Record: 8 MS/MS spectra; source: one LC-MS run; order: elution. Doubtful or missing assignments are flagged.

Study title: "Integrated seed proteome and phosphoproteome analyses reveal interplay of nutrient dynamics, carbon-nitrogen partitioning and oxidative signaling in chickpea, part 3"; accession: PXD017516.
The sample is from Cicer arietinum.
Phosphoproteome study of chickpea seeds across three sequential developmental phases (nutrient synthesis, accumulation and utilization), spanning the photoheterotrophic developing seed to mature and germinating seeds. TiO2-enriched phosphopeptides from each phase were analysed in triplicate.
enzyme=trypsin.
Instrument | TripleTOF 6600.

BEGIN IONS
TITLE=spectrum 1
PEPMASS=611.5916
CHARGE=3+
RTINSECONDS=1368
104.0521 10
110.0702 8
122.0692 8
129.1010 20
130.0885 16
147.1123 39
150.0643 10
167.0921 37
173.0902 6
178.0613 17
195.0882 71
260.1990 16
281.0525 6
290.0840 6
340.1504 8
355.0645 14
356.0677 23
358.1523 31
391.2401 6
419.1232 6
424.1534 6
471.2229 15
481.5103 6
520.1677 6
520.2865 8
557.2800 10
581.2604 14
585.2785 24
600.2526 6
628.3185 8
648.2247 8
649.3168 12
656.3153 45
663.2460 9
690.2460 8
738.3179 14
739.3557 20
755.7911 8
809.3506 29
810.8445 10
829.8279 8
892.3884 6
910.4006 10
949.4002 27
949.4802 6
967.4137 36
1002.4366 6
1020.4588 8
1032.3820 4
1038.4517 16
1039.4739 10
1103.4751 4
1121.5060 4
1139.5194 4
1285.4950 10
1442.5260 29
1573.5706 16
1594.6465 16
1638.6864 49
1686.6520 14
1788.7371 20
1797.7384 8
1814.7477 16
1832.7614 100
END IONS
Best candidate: unassigned

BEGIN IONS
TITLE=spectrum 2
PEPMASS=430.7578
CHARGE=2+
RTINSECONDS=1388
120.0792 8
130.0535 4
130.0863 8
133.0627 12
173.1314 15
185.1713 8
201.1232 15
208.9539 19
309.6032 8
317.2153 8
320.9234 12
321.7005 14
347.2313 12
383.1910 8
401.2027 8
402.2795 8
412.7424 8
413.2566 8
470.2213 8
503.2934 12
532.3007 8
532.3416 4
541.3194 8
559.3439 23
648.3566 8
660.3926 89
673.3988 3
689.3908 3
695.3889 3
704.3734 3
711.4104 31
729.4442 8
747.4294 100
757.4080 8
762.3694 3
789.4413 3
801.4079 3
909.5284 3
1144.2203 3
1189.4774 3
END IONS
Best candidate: LSTELGIK, leaning, 70%
Fragment ions: 317.22 [y3] | 559.34 [y5] | 660.39 [y6] | 747.43 [y7] | 201.12 [b2] | 130.09 [y1-NH3] | 401.20 [int TELG]

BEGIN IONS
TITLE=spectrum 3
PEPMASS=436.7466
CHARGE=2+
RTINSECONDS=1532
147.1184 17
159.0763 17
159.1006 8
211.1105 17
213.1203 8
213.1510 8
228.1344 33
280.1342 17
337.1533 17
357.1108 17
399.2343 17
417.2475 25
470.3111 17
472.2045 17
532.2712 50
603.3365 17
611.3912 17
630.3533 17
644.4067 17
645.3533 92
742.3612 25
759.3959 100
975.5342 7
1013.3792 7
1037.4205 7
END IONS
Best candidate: INIDELR, fairly confident, 90%
Modifications: none
Precursor error: +2.7 ppm
Taxon: Cicer arietinum
Fragment ions: 417.25 [y3] | 532.27 [y4] | 645.35 [y5] | 759.40 [y6] | 228.13 [b2] | 399.23 [y3-H2O] | 742.36 [y6-NH3] | 211.11 [b2-NH3] | 472.20 [int NIDE]

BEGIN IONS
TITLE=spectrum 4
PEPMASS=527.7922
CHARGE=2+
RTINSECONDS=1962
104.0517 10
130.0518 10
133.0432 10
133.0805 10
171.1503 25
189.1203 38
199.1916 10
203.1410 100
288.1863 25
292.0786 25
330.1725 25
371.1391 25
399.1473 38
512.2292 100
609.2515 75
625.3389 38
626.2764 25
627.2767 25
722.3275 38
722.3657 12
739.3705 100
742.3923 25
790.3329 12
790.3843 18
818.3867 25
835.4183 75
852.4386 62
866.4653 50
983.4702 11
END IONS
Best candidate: LNPGDEIIIA, tentative, 60%
Fragment ions: 203.14 [y2] | 626.28 [b6] | 739.37 [b7] | 852.44 [b8] | 609.25 [b6-NH3] | 722.33 [b7-NH3] | 835.42 [b8-NH3]

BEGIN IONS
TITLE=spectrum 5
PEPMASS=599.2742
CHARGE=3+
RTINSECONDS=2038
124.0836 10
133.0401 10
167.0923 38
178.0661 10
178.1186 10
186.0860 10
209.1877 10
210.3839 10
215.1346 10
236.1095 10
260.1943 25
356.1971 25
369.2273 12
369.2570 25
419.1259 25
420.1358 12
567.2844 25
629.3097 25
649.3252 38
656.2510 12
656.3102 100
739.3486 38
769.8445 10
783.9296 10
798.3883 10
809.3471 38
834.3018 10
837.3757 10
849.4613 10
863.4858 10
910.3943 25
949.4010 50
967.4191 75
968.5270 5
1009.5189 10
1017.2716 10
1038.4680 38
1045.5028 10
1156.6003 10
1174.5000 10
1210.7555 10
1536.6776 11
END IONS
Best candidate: no reliable match

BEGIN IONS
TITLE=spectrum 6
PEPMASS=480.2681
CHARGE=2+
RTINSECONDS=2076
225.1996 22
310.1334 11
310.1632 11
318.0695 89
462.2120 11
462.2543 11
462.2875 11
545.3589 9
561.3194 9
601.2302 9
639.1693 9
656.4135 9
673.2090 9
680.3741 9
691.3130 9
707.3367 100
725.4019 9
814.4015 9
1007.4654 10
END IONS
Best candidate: none found

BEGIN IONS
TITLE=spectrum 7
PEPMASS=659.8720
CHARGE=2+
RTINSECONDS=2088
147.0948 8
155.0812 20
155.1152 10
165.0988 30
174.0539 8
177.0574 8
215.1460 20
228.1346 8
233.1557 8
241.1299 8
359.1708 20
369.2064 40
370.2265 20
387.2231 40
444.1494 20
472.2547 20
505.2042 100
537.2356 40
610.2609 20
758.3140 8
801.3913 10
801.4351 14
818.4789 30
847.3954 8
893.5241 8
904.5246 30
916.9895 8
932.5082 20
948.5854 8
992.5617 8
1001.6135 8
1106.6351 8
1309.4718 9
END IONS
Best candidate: unidentified

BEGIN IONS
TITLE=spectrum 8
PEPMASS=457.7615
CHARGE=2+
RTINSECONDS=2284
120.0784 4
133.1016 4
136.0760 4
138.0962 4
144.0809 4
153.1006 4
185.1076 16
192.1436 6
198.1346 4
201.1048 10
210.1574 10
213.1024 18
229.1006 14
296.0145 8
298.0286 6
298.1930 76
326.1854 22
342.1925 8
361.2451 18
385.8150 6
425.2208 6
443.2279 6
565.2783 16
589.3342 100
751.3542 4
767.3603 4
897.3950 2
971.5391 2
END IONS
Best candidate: none found